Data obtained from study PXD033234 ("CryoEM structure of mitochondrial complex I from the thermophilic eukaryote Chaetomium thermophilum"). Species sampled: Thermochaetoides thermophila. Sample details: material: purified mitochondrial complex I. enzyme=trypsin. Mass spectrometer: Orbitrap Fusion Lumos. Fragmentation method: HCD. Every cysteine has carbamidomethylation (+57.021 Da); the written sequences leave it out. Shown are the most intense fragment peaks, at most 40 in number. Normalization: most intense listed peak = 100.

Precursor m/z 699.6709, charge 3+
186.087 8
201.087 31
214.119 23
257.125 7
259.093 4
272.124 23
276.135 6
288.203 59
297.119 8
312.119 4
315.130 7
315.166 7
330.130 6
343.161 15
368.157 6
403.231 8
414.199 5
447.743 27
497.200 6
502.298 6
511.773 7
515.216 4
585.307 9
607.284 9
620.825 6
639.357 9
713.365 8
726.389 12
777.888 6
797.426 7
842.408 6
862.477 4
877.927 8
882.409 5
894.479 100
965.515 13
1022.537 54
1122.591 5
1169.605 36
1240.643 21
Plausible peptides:
#1 AAAEAEEGQAFGAPASHVDLR (high, 99%)
Calculated mass: 2095.9923 Da; Intensity explained: 95%; Bond coverage: 16 of 20; Taxon: Chaetomium thermophilum; Stretches of unproven order: G8-Q9, L20-R21
Assigned peaks:
186.09  int GQ
201.09  int AE
214.12  b3
257.13  int GQA
259.09  int EE
272.12  int AAE
276.14  int AFG
288.20  y2
297.12  int EGQ-H2O
312.12  int EAE-H2O
315.13  int EGQ
315.17  a4
330.13  int EAE
343.16  b4
403.23  y3
414.20  b5
447.74  y8++
502.30  y4
511.77  y10++
585.31  y11++
607.28  int PASHVD
620.83  y12++
639.36  y5
713.37  y14++
726.39  y6
777.89  y15++
797.43  y7
842.41  y16++
877.93  y17++
894.48  y8
965.52  y9
1022.54  y10
1169.61  y11
1240.64  y12